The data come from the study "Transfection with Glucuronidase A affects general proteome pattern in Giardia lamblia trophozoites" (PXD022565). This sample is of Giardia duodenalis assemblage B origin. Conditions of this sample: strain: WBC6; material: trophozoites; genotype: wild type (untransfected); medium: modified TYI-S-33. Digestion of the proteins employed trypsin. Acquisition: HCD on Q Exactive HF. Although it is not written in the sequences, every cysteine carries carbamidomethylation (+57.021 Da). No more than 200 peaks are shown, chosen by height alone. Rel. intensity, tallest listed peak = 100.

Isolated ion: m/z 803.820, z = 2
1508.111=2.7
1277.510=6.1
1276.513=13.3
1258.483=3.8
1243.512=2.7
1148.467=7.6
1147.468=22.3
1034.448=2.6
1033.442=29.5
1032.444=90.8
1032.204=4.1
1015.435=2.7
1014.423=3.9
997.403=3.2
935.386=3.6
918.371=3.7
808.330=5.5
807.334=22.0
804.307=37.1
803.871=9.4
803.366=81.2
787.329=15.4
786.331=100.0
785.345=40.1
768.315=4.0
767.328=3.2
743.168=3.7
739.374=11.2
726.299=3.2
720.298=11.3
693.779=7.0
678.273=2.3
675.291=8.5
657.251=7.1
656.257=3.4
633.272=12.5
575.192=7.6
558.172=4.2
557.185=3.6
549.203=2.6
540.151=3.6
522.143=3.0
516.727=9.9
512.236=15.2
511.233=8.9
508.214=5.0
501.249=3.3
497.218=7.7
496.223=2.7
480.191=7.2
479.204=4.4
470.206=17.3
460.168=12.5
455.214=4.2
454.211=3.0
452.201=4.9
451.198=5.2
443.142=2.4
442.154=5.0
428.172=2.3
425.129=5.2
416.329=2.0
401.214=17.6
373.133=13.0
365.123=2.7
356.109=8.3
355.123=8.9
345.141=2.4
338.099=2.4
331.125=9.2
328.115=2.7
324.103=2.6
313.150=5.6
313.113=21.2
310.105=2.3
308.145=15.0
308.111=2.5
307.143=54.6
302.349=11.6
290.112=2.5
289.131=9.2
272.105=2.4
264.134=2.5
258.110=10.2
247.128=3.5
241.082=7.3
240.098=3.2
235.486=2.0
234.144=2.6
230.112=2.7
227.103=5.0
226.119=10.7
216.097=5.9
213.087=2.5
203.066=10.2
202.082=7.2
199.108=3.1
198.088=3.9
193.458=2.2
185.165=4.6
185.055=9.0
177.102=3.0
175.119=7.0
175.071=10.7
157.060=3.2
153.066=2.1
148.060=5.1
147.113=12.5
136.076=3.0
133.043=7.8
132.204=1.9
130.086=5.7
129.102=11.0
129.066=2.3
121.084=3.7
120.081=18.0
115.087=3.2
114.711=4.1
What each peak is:
1032.444: y8
307.143: y2
1033.442: y8 13C
1147.468: y9
807.334: y6
313.113: b3-18
470.206: y3
308.145: y2 13C
1276.513: y10
373.133: int. QED
147.113: y1
633.272: y4
460.168: b4
720.298: y5
129.102: y1-18
175.071: a2
226.119: int. PQ
258.110: int. QE
203.066: b2
516.727: y8^2
289.131: y2-18
331.125: b3
185.055: b2-18
355.123: int. QED-18
133.043: immonium C(cam)
1148.467: y9 13C
575.192: b5
693.779: y11-18^2
1277.510: y10 13C
216.097: int. SQ
130.086: y1-17
313.150: int. PQS
508.214: y8-17^2
442.154: b4-18
558.172: b5-17
198.088: int. SQ-18
1014.423: y8-18
918.371: y7-17
557.185: b5-18
935.386: y7
240.098: int. QE-18
136.076: immonium Y
1015.435: y8-18 13C
230.112: int. QE-28
324.103: int. YC
1034.448: y8 13C2
213.087: int. DP
290.112: y2-17
443.142: b4-17
345.141: int. SQE
Peptide call: DSQEDPQSSYYCK
Confidence in the match: near certain, 99%
Alternative assignments: none close
Mods: only the fixed ones
Formula: C66H95N17O28S
Theoretical neutral mass: 1605.6253 Da
Explained intensity: 49%
Bond coverage: 11 of 12
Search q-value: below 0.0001